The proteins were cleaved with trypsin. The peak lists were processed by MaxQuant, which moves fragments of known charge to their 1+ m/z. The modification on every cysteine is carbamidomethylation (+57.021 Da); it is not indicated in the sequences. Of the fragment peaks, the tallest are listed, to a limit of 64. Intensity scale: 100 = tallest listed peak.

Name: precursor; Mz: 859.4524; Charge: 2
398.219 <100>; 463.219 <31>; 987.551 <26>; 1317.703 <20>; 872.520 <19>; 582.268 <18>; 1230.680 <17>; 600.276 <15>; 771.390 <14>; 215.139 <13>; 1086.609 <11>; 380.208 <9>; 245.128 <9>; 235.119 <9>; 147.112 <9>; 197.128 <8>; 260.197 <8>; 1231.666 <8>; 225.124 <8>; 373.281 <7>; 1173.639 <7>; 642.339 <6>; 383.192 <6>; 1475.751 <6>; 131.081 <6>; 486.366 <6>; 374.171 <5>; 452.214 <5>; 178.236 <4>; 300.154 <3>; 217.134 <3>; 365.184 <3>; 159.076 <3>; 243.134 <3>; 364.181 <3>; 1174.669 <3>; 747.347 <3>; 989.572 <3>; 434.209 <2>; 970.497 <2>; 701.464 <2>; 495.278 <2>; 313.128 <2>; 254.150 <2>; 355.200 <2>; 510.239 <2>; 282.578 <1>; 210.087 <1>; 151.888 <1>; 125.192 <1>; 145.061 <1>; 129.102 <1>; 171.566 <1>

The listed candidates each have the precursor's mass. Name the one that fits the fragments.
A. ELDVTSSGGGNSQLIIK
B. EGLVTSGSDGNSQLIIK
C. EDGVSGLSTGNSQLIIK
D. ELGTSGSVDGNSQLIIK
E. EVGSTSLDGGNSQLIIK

Candidate D: ELGTSGSVDGNSQLIIK. b and y ions matched: 8 for A, 8 for B, 6 for C, 14 for D and 6 for E.

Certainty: secure
Marked peaks: 147.112 [y1], 260.197 [y2], 373.281 [y3], 486.366 [y4], 701.464 [y6], 872.520 [y8], 987.551 [y9], 1086.609 [y10], 1173.639 [y11], 1230.680 [y12], 1317.703 [y13], 1475.751 [y15], 243.134 [b2], 300.154 [b3], 129.102 [y1-H2O], 225.124 [b2-H2O], 383.192 [b4-H2O], 215.139 [a2]